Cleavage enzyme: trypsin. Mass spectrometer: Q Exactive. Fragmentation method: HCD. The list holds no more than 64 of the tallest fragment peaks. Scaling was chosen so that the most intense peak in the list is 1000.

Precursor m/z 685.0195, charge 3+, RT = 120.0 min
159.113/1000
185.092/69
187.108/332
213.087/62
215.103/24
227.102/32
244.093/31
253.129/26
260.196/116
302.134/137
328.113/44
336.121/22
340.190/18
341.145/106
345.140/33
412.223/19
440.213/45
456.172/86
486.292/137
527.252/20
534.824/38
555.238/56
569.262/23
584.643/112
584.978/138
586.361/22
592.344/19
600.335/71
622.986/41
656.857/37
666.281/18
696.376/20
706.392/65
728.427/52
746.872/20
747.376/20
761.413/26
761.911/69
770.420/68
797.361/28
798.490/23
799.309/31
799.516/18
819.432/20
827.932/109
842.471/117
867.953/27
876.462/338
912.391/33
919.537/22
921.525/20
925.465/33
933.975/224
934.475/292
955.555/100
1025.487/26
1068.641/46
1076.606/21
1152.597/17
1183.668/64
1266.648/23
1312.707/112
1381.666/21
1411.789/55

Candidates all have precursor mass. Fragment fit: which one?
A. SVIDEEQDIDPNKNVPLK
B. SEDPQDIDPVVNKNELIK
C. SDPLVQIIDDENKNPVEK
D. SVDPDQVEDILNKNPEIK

D, which is SVDPDQVEDILNKNPEIK.

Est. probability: 99%
Explained peaks: [(260.20, "y2 +IK"), (486.29, "y4 +PE"), (600.34, "y5 +N"), (728.43, "y6 +K"), (842.47, "y7 +N"), (955.56, "y8 +L"), (1068.64, "y9 +I"), (534.82, "y9(2+)"), (1183.67, "y10 +D"), (1312.71, "y11 +E"), (656.86, "y11(2+)"), (1411.79, "y12 +V"), (706.39, "y12(2+)"), (770.42, "y13(2+) +Q"), (827.93, "y14(2+) +D"), (876.46, "y15(2+) +P"), (584.64, "y15(3+)"), (933.98, "y16(2+) +D"), (622.99, "y16(3+)"), (187.11, "b2 +SV"), (302.13, "b3 +D"), (761.41, "y13-H2O(2+)"), (761.91, "y13-NH3(2+)"), (867.95, "y15-NH3(2+)"), (925.47, "y16-NH3(2+)"), (159.11, "a2"), (185.09, "int. DP-CO"), (213.09, "int. DP"), (215.10, "int. VD"), (227.10, "int. PE"), (244.09, "int. DQ"), (328.11, "int. DPD"), (341.15, "int. PDQ"), (440.21, "int. PDQV"), (456.17, "int. DPDQ"), (584.98, "y15(3+) isotope"), (934.48, "y16(2+) isotope")]